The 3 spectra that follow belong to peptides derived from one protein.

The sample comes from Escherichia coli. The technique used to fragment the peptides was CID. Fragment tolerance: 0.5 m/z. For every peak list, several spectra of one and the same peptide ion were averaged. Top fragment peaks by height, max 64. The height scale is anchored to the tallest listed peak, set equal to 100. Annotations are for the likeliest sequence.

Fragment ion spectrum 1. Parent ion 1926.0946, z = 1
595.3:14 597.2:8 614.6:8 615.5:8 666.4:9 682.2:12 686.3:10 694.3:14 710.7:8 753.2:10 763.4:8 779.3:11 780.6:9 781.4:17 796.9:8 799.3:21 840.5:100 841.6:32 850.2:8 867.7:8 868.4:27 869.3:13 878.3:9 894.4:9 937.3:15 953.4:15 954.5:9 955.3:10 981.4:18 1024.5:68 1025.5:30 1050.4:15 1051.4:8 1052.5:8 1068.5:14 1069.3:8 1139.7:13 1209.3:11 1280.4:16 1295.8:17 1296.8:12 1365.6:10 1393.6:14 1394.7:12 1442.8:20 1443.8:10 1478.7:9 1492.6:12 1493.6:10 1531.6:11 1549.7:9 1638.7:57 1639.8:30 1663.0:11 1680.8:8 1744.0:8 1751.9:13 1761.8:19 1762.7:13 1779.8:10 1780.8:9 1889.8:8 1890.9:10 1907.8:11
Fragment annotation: 840.5 [y8], 1024.5 [y10], 1638.7 [y16], 841.6 [y8 isotope], 1639.8 [y16 isotope], 1025.5 [y10 isotope], 1442.8 [y14], 1761.8 [b18-H2O], 1295.8 [y13], 953.4 [y9], 1068.5 [b11-H2O], 1751.9 [y17 or a18], 1139.7 [y11], 1762.7 [b18-H2O isotope], 1296.8 [y13 isotope], 1663.0 [b17-H2O], 1443.8 [y14 isotope], 1779.8 [b18], 955.3 [b10-H2O], 1365.6 [b14-H2O], 954.5 [y9 isotope], 1549.7 [b16-H2O], 1478.7 [b15-H2O], 1780.8 [b18 isotope], 1069.3 [b11-H2O isotope], 1680.8 [b17]
Candidates, best first:
1) SSIPVFGVDALPEALALVK, probability 99%

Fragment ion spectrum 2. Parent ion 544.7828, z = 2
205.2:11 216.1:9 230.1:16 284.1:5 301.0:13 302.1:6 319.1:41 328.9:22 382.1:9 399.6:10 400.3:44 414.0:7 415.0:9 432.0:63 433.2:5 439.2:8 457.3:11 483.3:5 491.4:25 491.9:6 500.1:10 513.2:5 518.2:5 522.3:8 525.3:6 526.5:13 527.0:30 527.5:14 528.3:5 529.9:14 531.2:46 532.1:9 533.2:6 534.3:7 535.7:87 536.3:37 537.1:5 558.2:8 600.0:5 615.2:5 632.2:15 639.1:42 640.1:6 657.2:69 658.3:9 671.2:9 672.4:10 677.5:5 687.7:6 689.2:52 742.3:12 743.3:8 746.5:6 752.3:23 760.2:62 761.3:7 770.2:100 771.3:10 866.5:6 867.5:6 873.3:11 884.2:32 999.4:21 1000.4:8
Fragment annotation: 770.2 [b9], 535.7 [p-H2O^2+], 657.2 [b8], 432.0 [y4], 760.2 [y8], 689.2 [y7], 531.2 [y5], 400.3 [b5], 319.1 [y3], 884.2 [b10], 752.3 [b9-H2O], 328.9 [b4], 999.4 [b11], 632.2 [y6], 301.0 [a4 or y3-H2O], 742.3 [y8-H2O or a9], 873.3 [y9], 457.3 [b6], 771.3 [b9 isotope], 532.1 [y5 isotope], 658.3 [b8 isotope], 382.1 [b5-H2O], 671.2 [y7-H2O], 415.0 [y4-NH3], 216.1 [b3], 558.2 [b7], 1000.4 [b11 isotope], 439.2 [b6-H2O], 761.3 [y8 isotope], 414.0 [y4-H2O], 866.5 [b10-H2O], 513.2 [y5-H2O], 615.2 [y6-NH3]
Candidates, best first:
1) SGALAGTVLNDA, probability 99%

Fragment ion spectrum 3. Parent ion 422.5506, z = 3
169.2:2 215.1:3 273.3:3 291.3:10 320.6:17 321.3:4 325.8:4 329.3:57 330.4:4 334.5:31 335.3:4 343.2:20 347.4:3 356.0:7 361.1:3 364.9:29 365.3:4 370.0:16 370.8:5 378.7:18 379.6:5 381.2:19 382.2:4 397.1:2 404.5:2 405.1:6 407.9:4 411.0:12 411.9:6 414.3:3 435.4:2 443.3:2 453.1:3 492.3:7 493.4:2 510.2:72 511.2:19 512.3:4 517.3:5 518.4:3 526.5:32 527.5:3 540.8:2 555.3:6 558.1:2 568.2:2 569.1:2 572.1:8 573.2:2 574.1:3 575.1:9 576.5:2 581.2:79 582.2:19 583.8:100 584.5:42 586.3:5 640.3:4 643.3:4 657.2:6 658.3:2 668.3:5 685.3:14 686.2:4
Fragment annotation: 583.8 [y10^2+], 581.2 [y5], 510.2 [y4], 526.5 [y9^2+], 343.2 [b3], 381.2 [y3], 582.2 [y5 isotope], 511.2 [y4 isotope], 378.7 [b7^2+], 685.3 [b6], 291.3 [y5^2+], 686.2 [b6 isotope], 382.2 [y3 isotope], 215.1 [b2]
Candidates, best first:
1) VDKDNLAEFSK, probability 99%

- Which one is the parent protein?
  D-galactose/methyl-galactoside binding periplasmic protein MglB (mglB, P0AEE5).

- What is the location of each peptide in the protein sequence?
  SSIPVFGVDALPEALALVK (251-269), SGALAGTVLNDA (270-281), VDKDNLAEFSK (321-331).

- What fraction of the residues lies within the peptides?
  Covered residues: 42/332 (13%).